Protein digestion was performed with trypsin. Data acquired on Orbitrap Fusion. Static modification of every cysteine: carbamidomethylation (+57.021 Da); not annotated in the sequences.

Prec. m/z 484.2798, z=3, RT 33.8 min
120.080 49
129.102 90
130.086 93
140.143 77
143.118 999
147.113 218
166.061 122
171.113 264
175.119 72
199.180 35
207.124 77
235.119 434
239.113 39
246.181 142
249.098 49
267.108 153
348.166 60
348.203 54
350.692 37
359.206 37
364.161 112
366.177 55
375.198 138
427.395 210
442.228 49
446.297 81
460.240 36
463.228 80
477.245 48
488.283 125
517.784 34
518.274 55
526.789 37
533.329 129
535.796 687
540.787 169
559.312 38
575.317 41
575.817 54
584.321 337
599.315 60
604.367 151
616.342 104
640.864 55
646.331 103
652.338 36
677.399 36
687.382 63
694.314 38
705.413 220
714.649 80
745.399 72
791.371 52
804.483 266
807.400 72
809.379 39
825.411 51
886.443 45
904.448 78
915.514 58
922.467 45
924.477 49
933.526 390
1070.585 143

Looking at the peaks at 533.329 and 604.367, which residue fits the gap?
gap=71.038; residue=alanine (A); residue mass=71.037

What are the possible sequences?
GLLPHEVTASSLVK
Estimated confidence: 99%

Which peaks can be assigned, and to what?
y1-18 at 129.102, y1-17 at 130.086, a2 at 143.118, y1 at 147.113, b2 at 171.113, int(PH-28) at 207.124, int(PH) at 235.119, int(HE-28) at 239.113, y2 at 246.181, int(HE-18) at 249.098, int(HE) at 267.108, int(HEV-18) at 348.166, int(LPH) at 348.203, int(PHE) at 364.161, int(HEV) at 366.177, y4 at 446.297, int(PHEV) at 463.228, int(LPHE) at 477.245, y10-18^2 at 526.789, y5 at 533.329, y10^2 at 535.796, y11-18^2 at 575.317, y11-18^2 iso1 at 575.817, y11^2 at 584.321, y6 at 604.367, y12^2 at 640.864, y7 at 705.413, y8 at 804.483, y9-18 at 915.514, y9 at 933.526, y10 at 1070.585

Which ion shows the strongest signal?
mz=143.118; ion=a2; description=the first 2 residues (GL), charge 1+, minus CO

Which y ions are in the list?
y1, y2, y4, y5, y6, y7, y8, y9, y10, y11 and y12.

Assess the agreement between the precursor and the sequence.
m/z calculated: 484.2803. Resulting error: -1.1 ppm.

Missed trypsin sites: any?
No, none.